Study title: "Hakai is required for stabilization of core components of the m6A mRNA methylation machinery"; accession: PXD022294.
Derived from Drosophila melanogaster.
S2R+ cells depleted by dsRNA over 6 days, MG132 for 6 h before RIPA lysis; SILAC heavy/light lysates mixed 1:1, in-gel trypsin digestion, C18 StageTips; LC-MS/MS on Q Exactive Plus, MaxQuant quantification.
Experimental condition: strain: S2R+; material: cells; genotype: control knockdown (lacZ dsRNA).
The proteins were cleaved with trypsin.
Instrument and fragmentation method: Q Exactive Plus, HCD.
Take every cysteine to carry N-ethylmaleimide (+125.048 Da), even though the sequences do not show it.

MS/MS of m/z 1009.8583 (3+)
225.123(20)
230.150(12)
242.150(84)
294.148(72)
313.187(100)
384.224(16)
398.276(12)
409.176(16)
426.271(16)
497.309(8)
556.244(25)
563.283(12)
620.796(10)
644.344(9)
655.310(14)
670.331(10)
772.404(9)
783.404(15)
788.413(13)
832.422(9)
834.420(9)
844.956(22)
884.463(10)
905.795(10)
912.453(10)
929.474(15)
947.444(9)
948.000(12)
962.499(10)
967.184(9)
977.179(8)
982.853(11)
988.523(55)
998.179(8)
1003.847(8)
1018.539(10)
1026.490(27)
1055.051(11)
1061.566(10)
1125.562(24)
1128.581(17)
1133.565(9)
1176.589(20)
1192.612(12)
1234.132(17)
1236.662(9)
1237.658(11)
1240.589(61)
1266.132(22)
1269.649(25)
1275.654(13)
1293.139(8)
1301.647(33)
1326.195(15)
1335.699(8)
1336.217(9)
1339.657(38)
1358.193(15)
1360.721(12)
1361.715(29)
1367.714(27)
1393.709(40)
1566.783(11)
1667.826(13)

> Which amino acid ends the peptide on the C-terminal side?
Lysine [K].

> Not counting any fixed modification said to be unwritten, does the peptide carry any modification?
Yes, oxidation on M6 and oxidation on M25.

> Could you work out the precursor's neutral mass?
3026.553 Da, found by subtracting 1.00728 from the m/z and multiplying the difference by 3.

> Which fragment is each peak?
y(2)	294.148
y(3)	409.176
y(4)	556.244
y(5)	655.310
y(6)	783.404
y(7)	912.453
y(8)	1026.490
y(9)	1125.562
y(9)^2+	563.283
y(10)	1240.589
y(10)^2+	620.796
y(11)	1339.657
y(11)^2+	670.331
y(13)	1566.783
y(14)	1667.826
y(14)^2+	834.420
y(16)^2+	948.000
y(18)^2+	1055.051
y(19)^2+	1128.581
y(20)^2+	1192.612
y(21)^2+	1266.132
y(22)^2+	1301.647
y(23)^2+	1358.193
y(23)^3+	905.795
y(24)^2+	1393.709
y(24)^3+	929.474
b(2)	242.150
b(3)	313.187
b(4)	426.271
b(5)	497.309
b(6)	644.344
b(7)	772.404
b(9)	1018.539
b(10)	1133.565
b(12)	1360.721
b(14)^2+	788.413
b(15)^2+	844.956
b(22)^2+	1236.662
b(24)^2+	1367.714
y(2)-CH4SO	230.150
y(8)-CH4SO	962.499
y(9)-CH4SO	1061.566
y(10)-CH4SO	1176.589
y(11)-CH4SO	1275.654
y(21)-CH4SO^2+	1234.132
y(22)-CH4SO^2+	1269.649
y(22)-NH3^2+	1293.139
y(23)-CH4SO^2+	1326.195
y(24)-CH4SO^2+	1361.715
b(2)-NH3	225.123
a(4)	398.276
precursor-CH4SO^3+	988.523
precursor-H2O^3+	1003.847
int QALA	384.224

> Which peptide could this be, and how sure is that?
LQALAM[Oxidation]QFVDKVTNLVDVNEKVFDM[Oxidation]K
Probability: 99%
Competing matches: none close